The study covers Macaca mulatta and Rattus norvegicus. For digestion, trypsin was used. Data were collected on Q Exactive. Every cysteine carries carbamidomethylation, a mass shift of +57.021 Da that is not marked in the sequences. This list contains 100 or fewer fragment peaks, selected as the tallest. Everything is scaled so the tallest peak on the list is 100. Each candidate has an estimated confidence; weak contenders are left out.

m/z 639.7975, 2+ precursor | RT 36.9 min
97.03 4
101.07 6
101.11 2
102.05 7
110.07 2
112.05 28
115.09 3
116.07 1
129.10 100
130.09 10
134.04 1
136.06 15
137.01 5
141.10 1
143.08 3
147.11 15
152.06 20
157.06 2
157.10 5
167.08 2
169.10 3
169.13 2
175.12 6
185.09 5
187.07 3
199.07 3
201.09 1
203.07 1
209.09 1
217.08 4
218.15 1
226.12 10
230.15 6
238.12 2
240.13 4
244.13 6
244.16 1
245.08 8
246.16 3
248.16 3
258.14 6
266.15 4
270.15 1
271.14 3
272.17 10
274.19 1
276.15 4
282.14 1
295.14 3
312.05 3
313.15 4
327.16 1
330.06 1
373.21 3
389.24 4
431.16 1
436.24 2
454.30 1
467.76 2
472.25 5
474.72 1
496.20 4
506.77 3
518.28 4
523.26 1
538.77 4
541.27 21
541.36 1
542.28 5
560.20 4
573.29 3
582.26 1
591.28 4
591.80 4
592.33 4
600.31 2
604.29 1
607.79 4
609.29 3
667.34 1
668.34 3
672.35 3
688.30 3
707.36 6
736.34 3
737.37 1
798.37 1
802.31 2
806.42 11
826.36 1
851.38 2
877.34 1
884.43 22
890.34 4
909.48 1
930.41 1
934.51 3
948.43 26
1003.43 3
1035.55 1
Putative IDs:
1. SDKPDM(+15.99)AEIEK | 0.99
Mods: oxidation on M6; Theoretical neutral mass: 1277.5809 Da; Precursor mass error: -0.4 ppm; Explained intensity: 42%; Cleavages seen: 7 of 10; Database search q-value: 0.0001; Observed mass: 1277.580 Da; Order not shown by the fragments: S1-D2, D5-A7
Peak identities:
  147.11 y1
  276.15 y2
  389.24 y3
  518.28 y4
  851.38 y7
  948.43 y8
  474.72 y8++
  538.77 y9++
  203.07 b2
  1003.43 b9
  129.10 y1-H2O
  130.09 y1-NH3
  258.14 y2-H2O
  672.35 y6-CH4SO
  884.43 y8-CH4SO
  930.41 y8-H2O
  506.77 y9-CH4SO++
  313.15 b3-H2O
  607.79 precursor-CH4SO++
  101.11 K immonium
  102.05 E immonium